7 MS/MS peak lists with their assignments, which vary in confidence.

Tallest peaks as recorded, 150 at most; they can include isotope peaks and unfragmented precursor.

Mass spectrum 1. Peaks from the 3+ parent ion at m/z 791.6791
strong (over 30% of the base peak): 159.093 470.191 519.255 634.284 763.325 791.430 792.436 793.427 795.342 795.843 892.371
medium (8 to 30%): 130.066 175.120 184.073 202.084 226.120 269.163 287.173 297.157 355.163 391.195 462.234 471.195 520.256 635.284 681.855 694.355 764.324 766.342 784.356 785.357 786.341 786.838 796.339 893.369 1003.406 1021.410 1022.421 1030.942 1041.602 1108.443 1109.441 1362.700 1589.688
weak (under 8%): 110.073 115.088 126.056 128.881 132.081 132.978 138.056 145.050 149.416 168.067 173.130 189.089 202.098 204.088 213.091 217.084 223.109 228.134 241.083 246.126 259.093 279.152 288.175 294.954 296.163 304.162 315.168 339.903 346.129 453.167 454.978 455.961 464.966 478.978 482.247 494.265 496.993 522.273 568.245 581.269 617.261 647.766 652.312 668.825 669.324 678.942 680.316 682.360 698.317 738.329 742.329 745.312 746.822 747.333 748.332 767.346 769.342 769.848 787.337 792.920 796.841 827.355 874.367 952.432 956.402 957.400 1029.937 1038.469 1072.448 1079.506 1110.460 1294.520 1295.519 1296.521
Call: GGSLPQEDPPTWSEEEDGASER (0.99)
Precursor mass error: +4.8 ppm
Taxon: Homo sapiens
Peak assignments:
- immonium W, 159.093
- y1, 175.120
- b3-H2O, 184.073
- internal-SE-CO, 189.089
- b3, 202.084
- internal-SE, 217.084
- y4-NH3(2+), 223.109
- internal-PQ, 226.120
- internal-EE-H2O, 241.083
- internal-EE, 259.093
- a4, 287.173
- a4 13C, 288.175
- internal-PPT, 296.163
- b4-H2O, 297.157
- y2, 304.162
- b4, 315.168
- internal-SEE, 346.129
- internal-PQE, 355.163
- y3, 391.195
- y4, 462.234
- internal-PQED, 470.191
- internal-PQED 13C, 471.195
- y5, 519.255
- y5 13C, 520.256
- b6-H2O, 522.273
- y6-NH3, 617.261
- y6, 634.284
- y6 13C, 635.284
- y11(2+), 647.766
- b7, 669.324
- internal-PPTWSE, 698.317
- y7-H2O, 745.312
- y13(2+), 746.822
- y7, 763.325
- y7 13C, 764.324
- b8-H2O, 766.342
- b8-H2O 13C, 767.346
- b8, 784.356
- b8 13C, 785.357
- y14-H2O(2+), 786.341
- y14-H2O(2+) 13C, 786.838
- y14-H2O(2+) 13C2, 787.337
- y14(2+), 795.342
- y14(2+) 13C, 795.843
- y14(2+) 13C2, 796.339
- y14(2+) 13C3, 796.841
- y8-H2O, 874.367
- y8, 892.371
- y8 13C, 893.369
- y9-H2O, 1003.406
- y9, 1021.410
- y9 13C, 1022.421
- y18(2+), 1029.937
- b11, 1079.506
- y10, 1108.443
- y10 13C, 1109.441
- y11, 1294.520
- y11 13C, 1295.519
- y11 13C2, 1296.521
- y14, 1589.688

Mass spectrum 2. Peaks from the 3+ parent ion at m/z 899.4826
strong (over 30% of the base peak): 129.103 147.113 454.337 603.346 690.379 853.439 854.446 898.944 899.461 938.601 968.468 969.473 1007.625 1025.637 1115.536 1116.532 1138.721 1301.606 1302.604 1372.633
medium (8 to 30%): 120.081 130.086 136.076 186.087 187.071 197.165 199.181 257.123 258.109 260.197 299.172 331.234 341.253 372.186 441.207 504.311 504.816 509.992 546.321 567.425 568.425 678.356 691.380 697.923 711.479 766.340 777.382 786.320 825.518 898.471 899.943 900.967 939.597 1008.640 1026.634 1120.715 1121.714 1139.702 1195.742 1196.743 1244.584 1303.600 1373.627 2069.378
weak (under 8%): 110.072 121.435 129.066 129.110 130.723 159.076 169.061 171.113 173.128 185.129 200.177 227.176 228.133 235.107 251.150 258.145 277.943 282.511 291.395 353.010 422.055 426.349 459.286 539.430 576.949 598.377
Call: KVLILGSGGLSIGQAGEFDYSGSQAIK via the M+1 peak (0.90)
Taxon: Homo sapiens
Peak assignments:
- immonium F, 120.081
- internal-AG, 129.066
- y1-H2O, 129.103
- y1-NH3, 130.086
- immonium Y, 136.076
- y1, 147.113
- internal-GE-CO, 159.076
- internal-GE-H2O, 169.061
- internal-LG, 171.113
- internal-AI, 185.129
- internal-GQ, 186.087
- internal-GE, 187.071
- internal-LI-CO, 199.181
- a2, 200.177
- internal-LI, 227.176
- internal-GGL, 228.133
- internal-GQA, 257.123
- internal-AGE, 258.109
- internal-LGS, 258.145
- y2, 260.197
- internal-IGQ, 299.172
- y3, 331.234
- b3, 341.253
- b4, 454.337
- y4, 459.286
- b11-H2O(2+), 504.311
- b11-NH3(2+), 504.816
- a5, 539.430
- y5, 546.321
- b5, 567.425
- b5 13C, 568.425
- b13(2+), 598.377
- y6, 603.346
- y7, 690.379
- y7 13C, 691.380
- b15(2+), 697.923
- b7, 711.479
- b9, 825.518
- y8, 853.439
- y8 13C, 854.446
- b10, 938.601
- b10 13C, 939.597
- y9, 968.468
- y9 13C, 969.473
- b11-H2O, 1007.625
- b11, 1025.637
- b11 13C, 1026.634
- y10, 1115.536
- y10 13C, 1116.532
- b12-H2O, 1120.715
- b12-H2O 13C, 1121.714
- b12, 1138.721
- b13, 1195.742
- b13 13C, 1196.743
- y11, 1244.584
- y12, 1301.606
- y12 13C, 1302.604
- y12 13C2, 1303.600
- y13, 1372.633
- y13 13C, 1373.627

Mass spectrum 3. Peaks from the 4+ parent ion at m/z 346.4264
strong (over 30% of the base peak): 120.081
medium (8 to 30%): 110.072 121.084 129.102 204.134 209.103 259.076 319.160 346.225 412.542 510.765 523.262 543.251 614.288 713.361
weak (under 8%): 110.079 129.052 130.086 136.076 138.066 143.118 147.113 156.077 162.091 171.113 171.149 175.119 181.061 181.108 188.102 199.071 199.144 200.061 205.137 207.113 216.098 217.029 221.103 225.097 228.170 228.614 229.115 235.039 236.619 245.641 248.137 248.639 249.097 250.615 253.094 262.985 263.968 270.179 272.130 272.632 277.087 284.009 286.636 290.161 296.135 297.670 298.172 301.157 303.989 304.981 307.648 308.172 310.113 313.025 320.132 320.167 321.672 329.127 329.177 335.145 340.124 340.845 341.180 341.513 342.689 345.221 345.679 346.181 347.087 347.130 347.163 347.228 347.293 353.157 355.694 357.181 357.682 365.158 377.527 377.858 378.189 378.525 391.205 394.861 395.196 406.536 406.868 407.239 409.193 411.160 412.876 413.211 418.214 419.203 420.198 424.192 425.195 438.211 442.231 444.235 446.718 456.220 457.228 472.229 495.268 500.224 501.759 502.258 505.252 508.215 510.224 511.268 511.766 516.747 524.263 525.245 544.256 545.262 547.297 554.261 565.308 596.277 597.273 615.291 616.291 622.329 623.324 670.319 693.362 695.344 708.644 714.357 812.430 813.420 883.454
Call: FSQHAVVASHN[Deamidated]GK (0.99)
Precursor mass error: +1.9 ppm
Taxon: Homo sapiens
Peak assignments:
- immonium H, 110.072
- immonium F, 120.081
- immonium F 13C, 121.084
- y1-H2O, 129.102
- y1-NH3, 130.086
- internal-AV-CO, 143.118
- y1, 147.113
- internal-AV, 171.113
- internal-VV-CO, 171.149
- internal-HA-CO, 181.108
- internal-SQ-CO, 188.102
- internal-VV, 199.144
- y2, 204.134
- y2 13C, 205.137
- a2, 207.113
- internal-HA, 209.103
- internal-SQ, 216.098
- internal-SH, 225.097
- y4(2+), 228.614
- y4(2+) 13C, 229.115
- b4(2+), 250.615
- internal-HN[Deamidated], 253.094
- internal-AVV, 270.179
- y5(2+), 272.130
- y5(2+) 13C, 272.632
- internal-ASH, 296.135
- y6(2+), 307.648
- internal-HAV, 308.172
- internal-HN[Deamidated]G, 310.113
- y3, 319.160
- y3 13C, 320.167
- internal-SQH-H2O, 335.145
- internal-SHN[Deamidated], 340.124
- y10(3+), 340.845
- y10(3+) 13C, 341.180
- y10(3+) 13C2, 341.513
- internal-SQH, 353.157
- y7(2+), 357.181
- y7(2+) 13C, 357.682
- internal-HAVV, 407.239
- internal-ASHN[Deamidated], 411.160
- y12(3+), 412.542
- y12(3+) 13C, 412.876
- y12(3+) 13C2, 413.211
- internal-SQHA, 424.192
- internal-SQHA 13C, 425.195
- y4-H2O, 438.211
- y9(2+), 442.231
- y4, 456.220
- a4, 472.229
- b4, 500.224
- y10-H2O(2+), 501.759
- y10-H2O(2+) 13C, 502.258
- y10(2+), 510.765
- y10(2+) 13C, 511.268
- y10(2+) 13C2, 511.766
- y5-H2O, 525.245
- y5, 543.251
- y5 13C, 544.256
- y5 13C2, 545.262
- y6-H2O, 596.277
- y6, 614.288
- y6 13C, 615.291
- y6 13C2, 616.291
- y7-H2O, 695.344
- y7, 713.361
- y8, 812.430
- y9, 883.454

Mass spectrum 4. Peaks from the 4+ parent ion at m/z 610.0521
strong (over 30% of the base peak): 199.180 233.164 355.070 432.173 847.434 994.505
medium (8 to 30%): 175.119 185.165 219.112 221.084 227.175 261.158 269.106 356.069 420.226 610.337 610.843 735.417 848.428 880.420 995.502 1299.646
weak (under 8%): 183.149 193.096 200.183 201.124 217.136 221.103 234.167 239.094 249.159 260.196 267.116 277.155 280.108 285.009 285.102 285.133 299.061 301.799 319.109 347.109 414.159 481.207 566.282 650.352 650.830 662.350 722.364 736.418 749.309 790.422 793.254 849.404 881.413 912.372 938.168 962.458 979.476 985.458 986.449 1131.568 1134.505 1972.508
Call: LLYMHM[Oxidation]LGYPAHFGQLEC[Carbamidomethyl]LK (0.50); LLYM[Oxidation]HMLGYPAHFGQLEC[Carbamidomethyl]LK (0.40)
These differ only in where the modification sits.
Taxon: Homo sapiens
Peak assignments (top candidate):
- a2, 199.180
- a2 13C, 200.183
- b2, 227.175
- y2, 260.196
- y3, 420.226
- internal-M[Oxidation]LGY, 481.207
- y9(2+), 566.282
- y5, 662.350
- y7, 847.434
- y8, 994.505
- y8 13C, 995.502
- y9, 1131.568
- y11, 1299.646

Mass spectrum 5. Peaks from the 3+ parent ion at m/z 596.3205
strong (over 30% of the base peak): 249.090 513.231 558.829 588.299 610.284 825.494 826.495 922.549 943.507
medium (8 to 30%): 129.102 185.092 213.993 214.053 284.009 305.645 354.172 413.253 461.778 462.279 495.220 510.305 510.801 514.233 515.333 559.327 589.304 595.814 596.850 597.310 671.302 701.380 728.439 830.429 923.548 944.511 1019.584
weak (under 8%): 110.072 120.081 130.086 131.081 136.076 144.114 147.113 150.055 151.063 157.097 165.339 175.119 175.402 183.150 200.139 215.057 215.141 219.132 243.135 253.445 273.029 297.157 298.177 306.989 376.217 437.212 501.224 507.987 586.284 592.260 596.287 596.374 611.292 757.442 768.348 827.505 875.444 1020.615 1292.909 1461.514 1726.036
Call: SAPAGASEPPPPGGVGLGIR (0.90)
Precursor mass error: +1.3 ppm
Taxon: Homo sapiens
Peak assignments:
- a2, 131.081
- y1, 175.119
- internal-APAG, 297.157
- y9(2+), 413.253
- b6-H2O, 437.212
- y10(2+), 461.778
- y10(2+) 13C, 462.279
- y11(2+), 510.305
- y11(2+) 13C, 510.801
- internal-PAGASE, 513.231
- internal-PAGASE 13C, 514.233
- y5, 515.333
- y12(2+), 558.829
- y12(2+) 13C, 559.327
- b8, 671.302
- y8, 728.439
- b9, 768.348
- y9, 825.494
- y9 13C, 826.495
- y9 13C2, 827.505
- y10, 922.549
- y10 13C, 923.548
- y11, 1019.584

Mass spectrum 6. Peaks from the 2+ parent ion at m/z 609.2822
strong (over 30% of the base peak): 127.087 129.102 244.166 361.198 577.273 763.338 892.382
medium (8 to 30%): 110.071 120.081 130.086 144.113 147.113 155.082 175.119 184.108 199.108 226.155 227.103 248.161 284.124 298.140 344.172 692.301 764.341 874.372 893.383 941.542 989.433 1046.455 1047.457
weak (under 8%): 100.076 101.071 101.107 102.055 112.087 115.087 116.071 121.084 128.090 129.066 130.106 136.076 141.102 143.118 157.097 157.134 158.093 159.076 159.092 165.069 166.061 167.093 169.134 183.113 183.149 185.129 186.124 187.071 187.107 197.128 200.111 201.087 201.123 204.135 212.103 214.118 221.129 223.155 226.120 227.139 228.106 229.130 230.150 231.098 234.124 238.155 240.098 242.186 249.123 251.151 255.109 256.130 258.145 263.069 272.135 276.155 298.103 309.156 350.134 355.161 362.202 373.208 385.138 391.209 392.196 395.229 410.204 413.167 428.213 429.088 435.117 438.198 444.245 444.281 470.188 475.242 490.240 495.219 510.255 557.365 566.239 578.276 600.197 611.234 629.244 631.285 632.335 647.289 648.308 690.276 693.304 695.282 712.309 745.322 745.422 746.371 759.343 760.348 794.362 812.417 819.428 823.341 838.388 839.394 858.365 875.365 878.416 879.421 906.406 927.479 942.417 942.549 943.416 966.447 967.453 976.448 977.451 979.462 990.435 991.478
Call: [Carbamyl]-KGPEADSEWR (0.99)
Precursor mass error: +2.1 ppm
Taxon: Homo sapiens
Peak assignments:
- immonium K, 101.107
- immonium E, 102.055
- immonium R-NH3, 112.087
- a1, 144.113
- y1-NH3, 158.093
- immonium W, 159.092
- y1, 175.119
- b2-NH3, 212.103
- b2, 229.130
- internal-GPE, 284.124
- internal-PEA, 298.140
- b3-NH3, 309.156
- y2-NH3, 344.172
- internal-GPEA, 355.161
- y2, 361.198
- y2 13C, 362.202
- internal-PEAD, 413.167
- b4-NH3, 438.198
- y3, 490.240
- y8(2+), 495.219
- y4, 577.273
- y4 13C, 578.276
- internal-PEADSE, 629.244
- y5, 692.301
- y5 13C, 693.304
- y6-H2O, 745.322
- y6, 763.338
- y6 13C, 764.341
- y7-H2O, 874.372
- y7, 892.382
- y7 13C, 893.383
- y8, 989.433
- y8 13C, 990.435
- y9, 1046.455
- y9 13C, 1047.457

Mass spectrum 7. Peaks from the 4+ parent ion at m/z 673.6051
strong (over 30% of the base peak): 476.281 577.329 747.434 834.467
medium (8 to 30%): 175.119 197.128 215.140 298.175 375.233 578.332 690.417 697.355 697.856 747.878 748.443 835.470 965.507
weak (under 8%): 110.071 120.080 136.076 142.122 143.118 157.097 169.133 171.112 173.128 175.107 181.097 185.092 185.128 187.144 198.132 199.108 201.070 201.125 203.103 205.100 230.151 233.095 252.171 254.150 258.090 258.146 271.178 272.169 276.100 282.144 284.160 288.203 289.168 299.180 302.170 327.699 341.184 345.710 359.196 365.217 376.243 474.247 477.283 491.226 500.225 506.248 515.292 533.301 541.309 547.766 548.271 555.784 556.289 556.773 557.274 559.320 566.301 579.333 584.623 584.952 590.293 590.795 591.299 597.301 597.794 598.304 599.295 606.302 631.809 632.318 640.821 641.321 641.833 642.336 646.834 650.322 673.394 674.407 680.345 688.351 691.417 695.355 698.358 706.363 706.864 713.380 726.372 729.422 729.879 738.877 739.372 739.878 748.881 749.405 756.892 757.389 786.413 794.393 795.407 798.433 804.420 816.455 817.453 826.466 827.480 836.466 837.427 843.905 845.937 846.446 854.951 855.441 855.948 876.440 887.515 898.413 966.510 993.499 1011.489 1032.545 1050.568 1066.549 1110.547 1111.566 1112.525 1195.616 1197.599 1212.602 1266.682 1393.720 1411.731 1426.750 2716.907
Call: LTTPTYGDLNHLVSLTMSGITTSLR (0.99)
Precursor mass error: -1.3 ppm
Taxon: Homo sapiens
Peak assignments:
- immonium H, 110.071
- immonium Y, 136.076
- internal-GI-CO, 143.118
- internal-GI, 171.112
- internal-SL-CO, 173.128
- internal-TT-CO, 175.107
- y1, 175.119
- internal-TP-H2O, 181.097
- internal-TT-H2O, 185.092
- a2, 187.144
- b2-H2O, 197.128
- b2-H2O 13C, 198.132
- internal-TP, 199.108
- internal-SL, 201.125
- internal-TT, 203.103
- internal-TM-CO, 205.100
- b2, 215.140
- internal-TM, 233.095
- internal-MSG-H2O, 258.090
- internal-SGI, 258.146
- y2-NH3, 271.178
- internal-MSG, 276.100
- internal-SLT-H2O, 284.160
- y2, 288.203
- y5(2+), 289.168
- b3-H2O, 298.175
- b3-H2O 13C, 299.180
- internal-SLT, 302.170
- y6(2+), 345.710
- y7-H2O(2+), 365.217
- y3, 375.233
- y9-H2O(2+), 474.247
- y4, 476.281
- y4 13C, 477.283
- y5-H2O, 559.320
- y5, 577.329
- y5 13C, 578.332
- y5 13C2, 579.333
- y6, 690.417
- y6 13C, 691.417
- b13(2+), 713.380
- y7-H2O, 729.422
- y7, 747.434
- b14-H2O(2+), 747.878
- y7 13C, 748.443
- b14(2+), 756.892
- b15-H2O(2+), 804.420
- y8-H2O, 816.455
- y8-H2O 13C, 817.453
- y8, 834.467
- y8 13C, 835.470
- y8 13C2, 836.466
- b16-H2O(2+), 854.951
- b16-NH3(2+), 855.441
- b16-NH3(2+) 13C, 855.948
- y9, 965.507
- y9 13C, 966.510
- y10, 1066.549
- y12, 1266.682

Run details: Source organism: Homo sapiens. For digestion, trypsin was used. Fragment ions were generated by HCD.